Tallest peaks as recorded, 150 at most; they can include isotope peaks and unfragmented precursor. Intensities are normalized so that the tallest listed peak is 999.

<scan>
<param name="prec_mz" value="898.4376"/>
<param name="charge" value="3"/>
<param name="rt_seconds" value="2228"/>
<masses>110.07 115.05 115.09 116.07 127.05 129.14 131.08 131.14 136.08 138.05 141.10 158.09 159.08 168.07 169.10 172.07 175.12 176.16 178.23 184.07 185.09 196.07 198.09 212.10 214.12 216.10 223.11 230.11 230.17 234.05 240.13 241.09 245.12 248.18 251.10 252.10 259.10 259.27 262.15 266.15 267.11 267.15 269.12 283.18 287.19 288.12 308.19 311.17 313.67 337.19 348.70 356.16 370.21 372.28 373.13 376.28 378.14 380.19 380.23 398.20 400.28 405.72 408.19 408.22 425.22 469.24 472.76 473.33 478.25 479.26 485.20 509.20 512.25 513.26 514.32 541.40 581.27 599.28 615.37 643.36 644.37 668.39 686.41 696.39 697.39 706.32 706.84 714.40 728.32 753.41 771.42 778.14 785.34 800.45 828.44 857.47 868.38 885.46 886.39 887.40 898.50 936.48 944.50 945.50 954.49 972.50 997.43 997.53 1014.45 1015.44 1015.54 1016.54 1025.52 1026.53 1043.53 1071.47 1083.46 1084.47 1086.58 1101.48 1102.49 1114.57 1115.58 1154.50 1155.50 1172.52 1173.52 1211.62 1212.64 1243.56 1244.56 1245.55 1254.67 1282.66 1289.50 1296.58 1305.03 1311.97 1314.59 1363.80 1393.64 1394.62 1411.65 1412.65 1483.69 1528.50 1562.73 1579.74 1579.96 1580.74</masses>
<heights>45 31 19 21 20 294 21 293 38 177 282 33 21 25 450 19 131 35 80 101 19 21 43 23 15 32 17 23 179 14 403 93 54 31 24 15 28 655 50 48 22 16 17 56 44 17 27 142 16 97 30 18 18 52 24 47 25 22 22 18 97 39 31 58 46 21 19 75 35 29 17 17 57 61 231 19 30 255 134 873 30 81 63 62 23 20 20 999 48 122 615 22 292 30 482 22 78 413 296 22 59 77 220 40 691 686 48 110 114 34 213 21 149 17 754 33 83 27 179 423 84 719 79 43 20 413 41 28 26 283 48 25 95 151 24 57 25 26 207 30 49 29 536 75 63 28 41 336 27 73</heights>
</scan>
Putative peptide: (+229.16)-GLNEAGGGSAAPAPAAASQTGESSYSR
How sure: confident
Modified residues: a TMT 6/10/11-plex tag on the N-terminus | Molecular formula: C108[13C]4H178N33[15N]O43 | Mass error: +0.7 ppm | Matched intensity: 85% | Bonds covered: 26 of 26 | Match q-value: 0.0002 | Protein: Sulfite reductase [NADPH] flavoprotein alpha-component (cysJ, O32214) | Taxon: Bacillus subtilis
Fragment assignments:
- 115.05: int. GG
- 129.14: reporter
- 131.08: int. SA-CO
- 131.14: reporter
- 136.08: imm(Y)
- 141.10: int. AP-CO
- 158.09: y_1-NH3
- 159.08: int. SA
- 169.10: int. AP
- 172.07: int. GGG
- 175.12: y_1
- 198.09: int. SQ-H2O
- 212.10: int. QT-H2O
- 214.12: int. AAA
- 216.10: int. SQ
- 223.11: int. SY-CO
- 230.11: int. QT
- 230.17: tag ion
- 240.13: int. AAP
- 245.12: y_2-NH3
- 251.10: int. SY
- 259.10: int. GGGS
- 262.15: y_2
- 266.15: int. PAP
- 267.15: int. PAP 13C
- 287.19: b_1
- 288.12: int. TGE
- 311.17: int. AAPA
- 337.19: int. APAP
- 356.16: y_6-NH3^2+
- 372.28: a_2
- 398.20: int. PAAAS
- 400.28: b_2
- 408.19: y_3-NH3
- 408.22: int. PAPAA
- 425.22: y_3
- 479.26: int. PAPAAA
- 512.25: y_4
- 514.32: b_3
- 581.27: y_5-H2O
- 599.28: y_5
- 615.37: a_4
- 643.36: b_4
- 644.37: b_4 13C
- 686.41: a_5
- 696.39: b_5-H2O
- 697.39: b_5-H2O 13C
- 706.32: y_14^2+
- 714.40: b_5
- 728.32: y_6
- 753.41: b_6-H2O
- 771.42: b_6
- 785.34: y_7
- 800.45: a_7
- 828.44: b_7
- 857.47: a_8
- 868.38: y_8-H2O
- 885.46: b_8
- 886.39: y_8
- 887.40: y_8 13C
- 944.50: a_9
- 945.50: a_9 13C
- 954.49: b_9-H2O
- 972.50: b_9
- 997.43: y_9-NH3
- 1014.45: y_9
- 1015.54: a_10
- 1016.54: a_10 13C
- 1025.52: b_10-H2O
- 1026.53: b_10-H2O 13C
- 1043.53: b_10
- 1083.46: y_10-H2O
- 1084.47: y_10-H2O 13C
- 1086.58: a_11
- 1101.48: y_10
- 1102.49: y_10 13C
- 1114.57: b_11
- 1115.58: b_11 13C
- 1154.50: y_11-H2O
- 1155.50: y_11-H2O 13C
- 1172.52: y_11
- 1173.52: y_11 13C
- 1211.62: b_12
- 1243.56: y_12
- 1244.56: y_12 13C
- 1245.55: y_12 13C2
- 1254.67: a_13
- 1282.66: b_13
- 1296.58: y_13-H2O
- 1314.59: y_13
- 1393.64: y_14-H2O
- 1394.62: y_14-NH3
- 1411.65: y_14
- 1412.65: y_14 13C
- 1579.74: y_16
- 1580.74: y_16 13C

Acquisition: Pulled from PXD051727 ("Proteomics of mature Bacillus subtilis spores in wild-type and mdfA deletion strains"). Sample from Bacillus subtilis PY79. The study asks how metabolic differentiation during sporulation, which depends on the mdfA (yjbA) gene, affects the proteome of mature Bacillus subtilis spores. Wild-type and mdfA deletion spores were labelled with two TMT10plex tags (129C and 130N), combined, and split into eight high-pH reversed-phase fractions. Conditions of this sample: strain: PY79; material: mature spores; extract: high pH reversed-phase peptide fraction; fraction: 2. The digesting enzyme was trypsin. Spectra from Orbitrap Fusion.